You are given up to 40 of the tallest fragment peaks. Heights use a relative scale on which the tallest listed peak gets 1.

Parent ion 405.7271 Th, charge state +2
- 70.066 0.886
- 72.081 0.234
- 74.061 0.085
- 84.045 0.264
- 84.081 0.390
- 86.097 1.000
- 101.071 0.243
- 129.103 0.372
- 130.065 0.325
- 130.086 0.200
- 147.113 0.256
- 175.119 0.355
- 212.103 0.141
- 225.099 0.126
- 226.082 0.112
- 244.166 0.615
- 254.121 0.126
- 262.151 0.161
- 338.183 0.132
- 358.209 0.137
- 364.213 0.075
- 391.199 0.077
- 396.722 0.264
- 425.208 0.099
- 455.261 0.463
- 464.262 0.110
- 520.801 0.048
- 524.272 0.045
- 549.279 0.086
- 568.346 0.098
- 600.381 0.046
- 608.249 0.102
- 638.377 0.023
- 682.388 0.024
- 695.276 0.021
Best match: QNLPNPK
Confidence: very strong
Molecular formula: C35H59N11O11; Error: +0.1 ppm; Bonds covered: 6 of 6; Protein match: UDP-N-acetylglucosamine transferase subunit ALG13 (Alg13, Q9D8C3); Protein positions: 662-668; Observed mass: 809.440 Da
Fragment matches: 147.113 (y1 +K), 244.166 (y2 +P), 358.209 (y3 +N), 455.261 (y4 +P), 568.346 (y5 +L), 682.388 (y6 +N), 129.103 (y1-H2O), 130.086 (y1-NH3), 225.099 (b2-H2O), 226.082 (b2-NH3), 338.183 (b3-H2O), 549.279 (b5-H2O), 101.071 (a1), 396.722 (parent-H2O²⁺), 212.103 (int PN), 70.066 (immonium P), 84.045 (immonium Q-NH3), 84.081 (immonium K-NH3), 86.097 (immonium L/I)

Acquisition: Organism of origin: Mus musculus. The sample: material: nuclear extract; extract: GFP-trap immunoprecipitate. Digest: trypsin. How were the spectra acquired? On Q Exactive HF-X, using HCD.